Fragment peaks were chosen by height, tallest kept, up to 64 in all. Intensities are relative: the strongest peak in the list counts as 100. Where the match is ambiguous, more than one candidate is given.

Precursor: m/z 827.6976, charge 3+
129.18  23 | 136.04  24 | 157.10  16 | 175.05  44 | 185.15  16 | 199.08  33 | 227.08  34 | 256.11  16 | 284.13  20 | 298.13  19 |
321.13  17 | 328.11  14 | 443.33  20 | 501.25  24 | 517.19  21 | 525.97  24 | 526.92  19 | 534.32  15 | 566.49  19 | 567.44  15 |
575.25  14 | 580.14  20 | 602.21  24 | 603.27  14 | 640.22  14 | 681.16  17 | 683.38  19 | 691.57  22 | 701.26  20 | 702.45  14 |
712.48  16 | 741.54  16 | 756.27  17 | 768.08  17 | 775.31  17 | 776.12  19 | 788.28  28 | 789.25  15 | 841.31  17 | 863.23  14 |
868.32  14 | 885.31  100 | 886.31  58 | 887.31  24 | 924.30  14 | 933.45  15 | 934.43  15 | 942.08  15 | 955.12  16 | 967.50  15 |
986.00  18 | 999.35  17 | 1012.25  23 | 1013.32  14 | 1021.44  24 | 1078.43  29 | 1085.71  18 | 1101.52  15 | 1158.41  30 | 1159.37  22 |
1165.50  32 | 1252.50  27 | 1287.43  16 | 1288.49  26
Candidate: ATPEASGS[Phospho]GEKVEGSEPSVTYYR (confidence 40%) or AT[Phospho]PEASGSGEKVEGSEPSVTYYR (confidence 40%) or ATPEAS[Phospho]GSGEKVEGSEPSVTYYR (confidence 15%)
Protein's organism: Mus musculus
Measured neutral mass: 2480.071 Da
Matched peaks (first sequence): 885.31: y7; 886.31: y7 iso1; 175.05: y1; 1158.41: y10; 788.28: y6; 602.21: y4; 136.04: Imm-Y; 501.25: y3; 1159.37: y10 iso1; 701.26: y5; 443.33: y7^2; 1287.43: y11; 1101.52: y9; 942.08: b20-H3PO4^2; 789.25: y6 iso1; 868.32: y7-NH3

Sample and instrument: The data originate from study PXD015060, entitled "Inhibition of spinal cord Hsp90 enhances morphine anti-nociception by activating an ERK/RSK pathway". Source species: Mus musculus. Sample details: material: spinal cord lysate; extract: SDS-PAGE gel slice, in-gel trypsin digest. The experiment used Orbitrap Fusion Lumos as its mass spectrometer. MS2 resolution: low (0.5 m/z tolerance).